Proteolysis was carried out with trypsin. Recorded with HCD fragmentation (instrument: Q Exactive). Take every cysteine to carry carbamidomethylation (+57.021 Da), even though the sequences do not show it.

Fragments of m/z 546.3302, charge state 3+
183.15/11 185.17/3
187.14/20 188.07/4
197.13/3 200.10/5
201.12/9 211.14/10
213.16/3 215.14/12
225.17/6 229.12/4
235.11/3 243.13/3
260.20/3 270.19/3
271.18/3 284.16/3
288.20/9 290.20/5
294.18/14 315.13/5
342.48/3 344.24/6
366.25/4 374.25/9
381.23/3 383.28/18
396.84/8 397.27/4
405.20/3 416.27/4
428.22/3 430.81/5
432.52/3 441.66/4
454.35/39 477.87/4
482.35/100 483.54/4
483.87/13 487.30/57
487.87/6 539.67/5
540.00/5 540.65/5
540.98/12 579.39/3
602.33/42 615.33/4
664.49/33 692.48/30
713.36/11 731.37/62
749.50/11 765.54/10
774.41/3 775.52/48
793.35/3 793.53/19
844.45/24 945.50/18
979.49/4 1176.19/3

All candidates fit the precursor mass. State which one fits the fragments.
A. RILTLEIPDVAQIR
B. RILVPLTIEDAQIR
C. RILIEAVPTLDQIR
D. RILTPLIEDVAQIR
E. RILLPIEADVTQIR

The answer is B, RILVPLTIEDAQIR. b and y ions that find a matching peak: 5 for A, 15 for B, 4 for C, 5 for D and 4 for E.

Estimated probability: 99%
Peak identities: 482.35 = b4 | 731.37 = y6 | 487.30 = y4 | 775.52 = b7-H2O | 602.33 = y5 | 454.35 = a4 | 664.49 = a6 | 692.48 = b6 | 844.45 = y7 | 187.14 = int(LT-CO) | 793.53 = b7 | 945.50 = y8 | 383.28 = b3 | 215.14 = int(LT) | 713.36 = y6-H2O | 183.15 = int(PL-CO) | 211.14 = int(PL) | 765.54 = a7 | 288.20 = y2 | 200.10 = int(AQ) | 540.65 = parent-NH3(3+) | 290.20 = b5(2+) | 315.13 = int(DAQ) | 416.27 = y3 | 366.25 = b3-NH3 | 397.27 = b7(2+) | 213.16 = int(LV) | 579.39 = b5 | 243.13 = int(IE) | 271.18 = y2-NH3 | 197.13 = int(VP) | 270.19 = b2 | 185.17 = int(LV-CO)